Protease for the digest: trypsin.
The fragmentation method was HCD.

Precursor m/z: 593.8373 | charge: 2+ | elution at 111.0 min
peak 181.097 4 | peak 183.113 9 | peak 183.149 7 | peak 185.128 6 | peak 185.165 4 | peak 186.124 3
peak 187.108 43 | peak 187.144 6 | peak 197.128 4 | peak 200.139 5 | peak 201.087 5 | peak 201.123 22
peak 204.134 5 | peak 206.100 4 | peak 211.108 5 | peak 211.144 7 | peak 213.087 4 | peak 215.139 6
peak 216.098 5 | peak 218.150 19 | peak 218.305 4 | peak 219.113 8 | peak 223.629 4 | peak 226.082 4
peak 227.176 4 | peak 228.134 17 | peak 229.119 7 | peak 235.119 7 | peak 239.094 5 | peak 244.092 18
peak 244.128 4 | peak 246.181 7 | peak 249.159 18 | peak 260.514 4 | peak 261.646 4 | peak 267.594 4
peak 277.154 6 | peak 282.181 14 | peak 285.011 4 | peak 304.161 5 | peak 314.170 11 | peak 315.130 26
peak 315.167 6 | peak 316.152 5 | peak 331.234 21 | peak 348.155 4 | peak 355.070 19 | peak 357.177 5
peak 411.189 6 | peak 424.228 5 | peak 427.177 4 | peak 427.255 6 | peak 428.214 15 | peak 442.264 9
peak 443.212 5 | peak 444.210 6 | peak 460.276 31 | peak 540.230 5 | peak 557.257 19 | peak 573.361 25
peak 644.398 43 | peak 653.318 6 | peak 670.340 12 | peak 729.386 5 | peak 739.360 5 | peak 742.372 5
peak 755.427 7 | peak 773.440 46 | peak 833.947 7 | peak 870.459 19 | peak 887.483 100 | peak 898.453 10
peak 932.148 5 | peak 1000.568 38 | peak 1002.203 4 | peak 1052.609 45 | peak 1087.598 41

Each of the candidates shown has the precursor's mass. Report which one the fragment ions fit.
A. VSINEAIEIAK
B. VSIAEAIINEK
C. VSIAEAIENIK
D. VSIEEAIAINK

The answer is A, VSINEAIEIAK. Count of matched b and y ions: 10 for A, 4 for B, 4 for C and 4 for D.

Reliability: 99%
Interpreted peaks:
185.128 int AI
187.108 b2
200.139 y2-H2O
201.087 int EA
201.123 y2-NH3
216.098 int NE-CO
218.150 y2
226.082 int NE-H2O
228.134 int IN
244.092 int NE
282.181 b3-H2O
314.170 int EAI
315.130 int NEA
315.167 int SIN
331.234 y3
357.177 int INE
427.255 int AIEI
428.214 int INEA
442.264 y4-H2O
443.212 int EAIE
444.210 int SINE
460.276 y4
573.361 y5
644.398 y6
755.427 y7-H2O
773.440 y7
870.459 y8-NH3
887.483 y8
1000.568 y9
1087.598 y10